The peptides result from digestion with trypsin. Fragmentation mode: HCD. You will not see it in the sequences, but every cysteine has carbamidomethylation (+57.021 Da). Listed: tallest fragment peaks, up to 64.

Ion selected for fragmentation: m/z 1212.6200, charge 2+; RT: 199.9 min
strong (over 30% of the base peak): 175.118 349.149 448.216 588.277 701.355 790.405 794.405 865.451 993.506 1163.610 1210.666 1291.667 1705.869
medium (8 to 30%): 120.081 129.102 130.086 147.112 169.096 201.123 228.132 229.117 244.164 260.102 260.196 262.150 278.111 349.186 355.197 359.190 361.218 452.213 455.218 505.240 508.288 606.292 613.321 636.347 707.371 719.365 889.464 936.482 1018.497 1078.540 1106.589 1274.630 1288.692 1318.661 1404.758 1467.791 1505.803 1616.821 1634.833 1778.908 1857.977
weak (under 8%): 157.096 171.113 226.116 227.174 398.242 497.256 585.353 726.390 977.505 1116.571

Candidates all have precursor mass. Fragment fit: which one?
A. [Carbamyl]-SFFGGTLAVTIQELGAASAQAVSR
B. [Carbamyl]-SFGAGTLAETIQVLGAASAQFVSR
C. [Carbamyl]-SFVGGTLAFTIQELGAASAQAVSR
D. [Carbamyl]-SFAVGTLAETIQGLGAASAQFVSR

(D)
A count of matched b and y ions gives 4 for A, 13 for B, 4 for C and 25 for D.

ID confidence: almost certain, 99%
Annotated peaks: 993.506 y10 | 1163.610 y12 | 701.355 b7-H2O | 349.149 b3 | 1291.667 y13 | 588.277 b6-H2O | 794.405 y7 | 448.216 b4 | 1705.869 y17 | 790.405 b8 | 865.451 y8 | 175.118 y1 | 120.081 Imm-F | 936.482 y9 | 1634.833 y16 | 1318.661 b13 | 636.347 y5 | 1505.803 y15 | 1106.589 y11 | 719.365 b7 | 508.288 y4 | 262.150 y2 | 606.292 b6 | 505.240 b5 | 1404.758 y14 | 707.371 y6 | 278.111 b2 | 361.218 y3 | 1616.821 y16-H2O | 129.102 internal VG-CO | 260.102 b2-H2O | 1274.630 y13-NH3 | 228.132 internal AVG | 171.113 internal AV | 157.096 internal VG